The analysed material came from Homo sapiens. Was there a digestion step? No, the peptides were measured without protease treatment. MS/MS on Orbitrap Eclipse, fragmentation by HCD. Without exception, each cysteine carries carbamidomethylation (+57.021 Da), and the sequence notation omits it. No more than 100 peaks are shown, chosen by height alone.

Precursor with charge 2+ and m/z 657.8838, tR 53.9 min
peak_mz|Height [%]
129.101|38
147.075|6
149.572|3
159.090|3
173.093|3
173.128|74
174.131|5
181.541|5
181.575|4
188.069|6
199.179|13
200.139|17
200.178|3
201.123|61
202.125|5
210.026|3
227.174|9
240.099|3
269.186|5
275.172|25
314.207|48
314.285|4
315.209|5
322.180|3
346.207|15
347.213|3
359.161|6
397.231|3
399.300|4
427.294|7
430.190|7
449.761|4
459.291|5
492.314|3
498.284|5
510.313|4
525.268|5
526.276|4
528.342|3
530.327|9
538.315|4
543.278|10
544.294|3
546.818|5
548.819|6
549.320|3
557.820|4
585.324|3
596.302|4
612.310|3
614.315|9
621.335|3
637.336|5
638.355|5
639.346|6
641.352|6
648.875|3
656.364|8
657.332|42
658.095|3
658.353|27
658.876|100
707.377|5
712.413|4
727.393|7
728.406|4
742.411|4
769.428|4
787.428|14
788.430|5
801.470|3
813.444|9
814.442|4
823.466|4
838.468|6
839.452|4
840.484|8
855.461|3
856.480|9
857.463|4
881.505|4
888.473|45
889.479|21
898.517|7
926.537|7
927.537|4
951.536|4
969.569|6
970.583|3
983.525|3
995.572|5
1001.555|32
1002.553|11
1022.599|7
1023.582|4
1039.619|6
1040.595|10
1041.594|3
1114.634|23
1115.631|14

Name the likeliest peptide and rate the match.
- SILLTEQALAKAG - 0.99

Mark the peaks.
147.075 [y2], 275.172 [y3], 346.207 [y4], 459.291 [y5], 530.327 [y6], 787.428 [y8], 888.473 [y9], 1001.555 [y10], 1114.634 [y11], 557.820 [y11++], 201.123 [b2], 314.207 [b3], 427.294 [b4], 528.342 [b5], 856.480 [b8], 969.569 [b9], 1040.595 [b10], 641.352 [y7-NH3], 769.428 [y8-H2O], 548.819 [y11-H2O++], 838.468 [b8-H2O], 839.452 [b8-NH3], 951.536 [b9-H2O], 1022.599 [b10-H2O], 1023.582 [b10-NH3], 173.128 [a2], 648.875 [p-H2O++], 199.179 [IL-CO internal], 200.139 [AK internal], 227.174 [IL internal], 430.190 [TEQA internal], 174.131 [a2 isotope], 202.125 [b2 isotope], 315.209 [b3 isotope], 347.213 [y4 isotope], 549.320 [y11-H2O++ isotope], 788.430 [y8 isotope], 889.479 [y9 isotope], 1002.553 [y10 isotope], 1041.594 [b10 isotope], 1115.631 [y11 isotope]

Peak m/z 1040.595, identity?
m/z 1040.595: b10, the first 10 residues (SILLTEQALA), charge 1+.

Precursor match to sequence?
Taking 657.8850 as the calculated m/z, the error equals -1.8 ppm.

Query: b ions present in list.
b2, b3, b4, b5, b8, b9 and b10.